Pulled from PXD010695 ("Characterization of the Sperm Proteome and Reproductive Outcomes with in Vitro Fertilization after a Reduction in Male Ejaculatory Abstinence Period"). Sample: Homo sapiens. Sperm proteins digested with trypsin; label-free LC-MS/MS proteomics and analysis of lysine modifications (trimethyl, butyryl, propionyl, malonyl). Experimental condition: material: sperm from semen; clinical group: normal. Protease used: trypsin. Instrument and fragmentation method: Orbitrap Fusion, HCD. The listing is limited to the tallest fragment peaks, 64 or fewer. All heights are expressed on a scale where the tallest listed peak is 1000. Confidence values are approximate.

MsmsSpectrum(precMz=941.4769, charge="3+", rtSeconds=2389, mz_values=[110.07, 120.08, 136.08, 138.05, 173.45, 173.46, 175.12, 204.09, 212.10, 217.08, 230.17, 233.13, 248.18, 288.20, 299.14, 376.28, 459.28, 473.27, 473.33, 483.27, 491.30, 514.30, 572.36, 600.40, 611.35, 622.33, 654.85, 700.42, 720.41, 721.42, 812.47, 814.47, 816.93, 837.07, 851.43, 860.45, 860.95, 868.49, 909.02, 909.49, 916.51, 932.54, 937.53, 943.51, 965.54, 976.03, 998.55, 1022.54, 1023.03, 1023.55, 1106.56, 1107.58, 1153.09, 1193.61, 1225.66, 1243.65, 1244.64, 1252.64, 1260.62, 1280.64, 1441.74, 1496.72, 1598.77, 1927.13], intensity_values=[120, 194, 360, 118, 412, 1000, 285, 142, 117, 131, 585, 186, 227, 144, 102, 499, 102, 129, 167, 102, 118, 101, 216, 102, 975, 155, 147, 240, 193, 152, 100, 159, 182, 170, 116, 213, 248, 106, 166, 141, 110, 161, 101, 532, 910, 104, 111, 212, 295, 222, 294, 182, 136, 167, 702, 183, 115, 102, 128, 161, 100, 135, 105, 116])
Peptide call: [TMT6plex]-QTLQNEYSSTDTPYPGSLPPELR
How sure: 0.99
Other contenders: none found
Error: +4.1 ppm
Share of listed intensity explained: 47%
Bonds covered: 17 of 22
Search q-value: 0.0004
Assigned peaks:
175.12,y1
288.20,y2
514.30,y4
611.35,y5
868.49,y8
965.54,y9
483.27,y9^2
1225.66,y11
1441.74,y13
459.28,b2
572.36,b3
700.42,b4
814.47,b5
943.51,b6
1106.56,b7
1193.61,b8
1280.64,b9
1496.72,b11
654.85,y12-H2O^2
1252.64,a9
217.08,int. TD
136.08,immonium Y
230.17,intact tag